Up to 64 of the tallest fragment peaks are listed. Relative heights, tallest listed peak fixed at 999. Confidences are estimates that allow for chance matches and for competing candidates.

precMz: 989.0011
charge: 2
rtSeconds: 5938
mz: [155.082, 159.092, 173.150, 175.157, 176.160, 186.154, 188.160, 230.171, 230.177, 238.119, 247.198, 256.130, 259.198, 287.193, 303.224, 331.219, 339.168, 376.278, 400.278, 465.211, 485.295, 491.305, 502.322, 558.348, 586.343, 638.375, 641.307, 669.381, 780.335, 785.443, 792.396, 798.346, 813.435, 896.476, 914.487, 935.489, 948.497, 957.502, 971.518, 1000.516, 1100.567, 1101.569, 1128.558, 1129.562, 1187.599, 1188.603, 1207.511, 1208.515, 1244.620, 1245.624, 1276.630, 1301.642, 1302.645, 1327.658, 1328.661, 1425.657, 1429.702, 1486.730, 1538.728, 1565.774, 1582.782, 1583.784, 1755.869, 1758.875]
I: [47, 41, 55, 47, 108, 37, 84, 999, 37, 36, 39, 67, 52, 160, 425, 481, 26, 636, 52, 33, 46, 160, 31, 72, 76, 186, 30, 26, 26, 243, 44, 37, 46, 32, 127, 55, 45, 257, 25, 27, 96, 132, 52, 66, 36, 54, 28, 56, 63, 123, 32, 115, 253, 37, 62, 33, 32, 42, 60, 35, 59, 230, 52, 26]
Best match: (tmt)-TPGTM(ox)GSWEFFDK(tmt)
Chance of being right: 99%
Chemical formula: C85[13C]8H135N17[15N]2O26S | Explained intensity: 61% | Backbone bonds with an ion: 11 of 12 | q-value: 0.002 | Observed mass: 1975.988 Da | Order not shown by the fragments: P2-G3
Assignments: immonium W = 159.092, intact tag = 230.171, int. PGT-H2O = 238.119, int. PGT = 256.130, a1 = 303.224, b1 = 331.219, y1 = 376.278, a2 = 400.278, b3 = 485.295, y2 = 491.305, a4 = 558.348, b4 = 586.343, y3 = 638.375, b5-CH4SO = 669.381, y4 = 785.443, b7-CH4SO = 813.435, y5-H2O = 896.476, y5 = 914.487, y6 = 1100.567, b9-CH4SO = 1128.558, b9-CH4SO 13C = 1129.562, y7 = 1187.599, y8 = 1244.620, y9-CH4SO = 1327.658, y12-CH4SO = 1582.782

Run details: Taxon: Desulfitobacterium hafniense DCB-2. The proteins underwent trypsin digestion. For these measurements the instrument was Orbitrap Fusion Lumos and fragmentation was done by HCD.